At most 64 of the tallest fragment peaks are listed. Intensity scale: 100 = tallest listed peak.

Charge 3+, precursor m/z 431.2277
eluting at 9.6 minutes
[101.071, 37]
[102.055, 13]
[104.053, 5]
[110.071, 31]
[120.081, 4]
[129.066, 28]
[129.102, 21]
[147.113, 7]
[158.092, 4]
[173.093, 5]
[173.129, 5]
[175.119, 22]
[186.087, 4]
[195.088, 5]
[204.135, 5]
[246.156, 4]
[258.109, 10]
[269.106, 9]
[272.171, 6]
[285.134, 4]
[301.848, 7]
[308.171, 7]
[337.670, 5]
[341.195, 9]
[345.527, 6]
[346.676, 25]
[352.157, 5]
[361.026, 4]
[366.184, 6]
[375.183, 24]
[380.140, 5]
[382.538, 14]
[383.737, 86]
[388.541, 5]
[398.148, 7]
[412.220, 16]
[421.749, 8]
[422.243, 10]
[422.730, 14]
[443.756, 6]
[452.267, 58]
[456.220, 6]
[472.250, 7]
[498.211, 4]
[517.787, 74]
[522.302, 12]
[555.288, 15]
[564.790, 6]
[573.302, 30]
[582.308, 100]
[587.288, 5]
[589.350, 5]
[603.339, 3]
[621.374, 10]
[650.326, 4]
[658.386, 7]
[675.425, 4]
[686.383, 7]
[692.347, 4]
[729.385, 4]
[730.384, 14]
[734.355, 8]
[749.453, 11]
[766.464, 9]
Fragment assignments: y1 +R (175.119), y2 +P (272.171), y6 (766.464), y6^2+ (383.737), y7^2+ +H (452.267), y8^2+ +M (517.787), y8^3+ (345.527), y9^2+ +E (582.308), y9^3+ (388.541), y10^3+ +A (412.220), b2 +GA (129.066), b3 +E (258.109), y1-NH3 (158.092), y7-NH3^2+ (443.756), y9-H2O^2+ (573.302), a2 (101.071), MH internal (269.106), EMH-H2O internal (380.140), EMH internal (398.148), imm E (102.055), imm M (104.053), imm H (110.071)
Top hit: GAEMHPQRIPR
Conf.: 99%
Monoisotopic mass: 1290.6615 Da | Precursor mass error: -0.2 ppm | Bond coverage: 7 of 10 | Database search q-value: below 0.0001 | Source protein: Beta-galactosidase (Amuc_0771, B2UQ71) | Organism: Akkermansia muciniphila

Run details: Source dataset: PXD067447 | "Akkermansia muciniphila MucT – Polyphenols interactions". Sample species: Akkermansia muciniphila ATCC BAA-835. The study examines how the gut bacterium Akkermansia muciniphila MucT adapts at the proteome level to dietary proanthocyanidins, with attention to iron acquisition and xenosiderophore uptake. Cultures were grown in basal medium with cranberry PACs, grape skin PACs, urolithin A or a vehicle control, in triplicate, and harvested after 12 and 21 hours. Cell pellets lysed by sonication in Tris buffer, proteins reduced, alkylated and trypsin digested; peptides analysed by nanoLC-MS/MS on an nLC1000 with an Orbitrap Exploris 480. The sample: strain: MucT (ATCC BAA-835); material: cells; medium: basal medium; treatment: vehicle control; time: 21 h. Proteins were proteolysed with trypsin. Spectra were acquired by HCD fragmentation; the instrument was Orbitrap Exploris 480.